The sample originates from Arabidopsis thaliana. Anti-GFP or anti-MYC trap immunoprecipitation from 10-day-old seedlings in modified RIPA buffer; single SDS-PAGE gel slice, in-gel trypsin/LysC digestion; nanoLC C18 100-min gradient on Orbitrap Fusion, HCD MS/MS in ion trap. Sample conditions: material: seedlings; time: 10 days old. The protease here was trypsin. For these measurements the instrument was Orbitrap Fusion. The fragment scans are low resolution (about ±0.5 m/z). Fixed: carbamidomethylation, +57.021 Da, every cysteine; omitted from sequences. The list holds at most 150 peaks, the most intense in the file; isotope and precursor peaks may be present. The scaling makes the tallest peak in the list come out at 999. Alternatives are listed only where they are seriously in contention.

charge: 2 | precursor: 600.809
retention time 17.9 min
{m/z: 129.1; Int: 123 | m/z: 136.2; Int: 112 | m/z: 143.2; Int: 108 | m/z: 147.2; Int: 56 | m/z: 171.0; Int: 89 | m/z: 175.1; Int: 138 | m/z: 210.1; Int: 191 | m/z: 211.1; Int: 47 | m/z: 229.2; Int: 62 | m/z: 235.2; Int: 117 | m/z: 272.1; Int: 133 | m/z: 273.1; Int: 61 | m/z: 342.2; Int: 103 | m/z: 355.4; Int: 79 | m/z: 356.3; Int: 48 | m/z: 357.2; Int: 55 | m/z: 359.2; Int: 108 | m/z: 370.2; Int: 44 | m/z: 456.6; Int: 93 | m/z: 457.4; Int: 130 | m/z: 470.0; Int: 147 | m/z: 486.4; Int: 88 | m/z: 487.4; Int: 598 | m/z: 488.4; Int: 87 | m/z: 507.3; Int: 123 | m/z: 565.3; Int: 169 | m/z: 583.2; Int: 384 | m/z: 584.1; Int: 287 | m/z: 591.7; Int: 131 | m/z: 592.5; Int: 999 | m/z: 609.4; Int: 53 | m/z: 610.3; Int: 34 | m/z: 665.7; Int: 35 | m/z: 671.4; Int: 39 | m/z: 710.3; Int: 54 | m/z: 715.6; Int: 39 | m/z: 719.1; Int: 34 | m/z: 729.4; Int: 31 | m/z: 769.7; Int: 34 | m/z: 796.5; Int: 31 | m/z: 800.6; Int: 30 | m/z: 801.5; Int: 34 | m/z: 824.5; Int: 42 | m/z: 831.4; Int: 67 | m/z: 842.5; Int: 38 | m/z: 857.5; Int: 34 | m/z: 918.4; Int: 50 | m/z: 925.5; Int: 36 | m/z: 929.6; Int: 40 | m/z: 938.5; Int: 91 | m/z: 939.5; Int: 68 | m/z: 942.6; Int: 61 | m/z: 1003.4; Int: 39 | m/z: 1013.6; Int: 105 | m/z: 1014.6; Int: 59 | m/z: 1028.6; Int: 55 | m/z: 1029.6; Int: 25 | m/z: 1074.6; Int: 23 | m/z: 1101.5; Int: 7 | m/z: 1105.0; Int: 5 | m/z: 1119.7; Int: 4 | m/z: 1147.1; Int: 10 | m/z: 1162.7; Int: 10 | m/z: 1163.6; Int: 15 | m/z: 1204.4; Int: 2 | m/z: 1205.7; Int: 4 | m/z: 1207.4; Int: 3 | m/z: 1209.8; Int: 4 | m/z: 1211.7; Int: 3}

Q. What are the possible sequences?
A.
1. YVNNTHLSPR (0.99)

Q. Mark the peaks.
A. 175.1 = y1, 235.2 = a2, 272.1 = y2, 342.2 = y3-NH3, 359.2 = y3 or b3-H2O, 470.0 = y8^2, 591.7 = precursor-H2O^2, 609.4 = y5, 710.3 = y6, 729.4 = b6, 842.5 = b7, 929.6 = b8, 938.5 = y8, 939.5 = y8+i

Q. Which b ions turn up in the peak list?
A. b6, b7 and b8.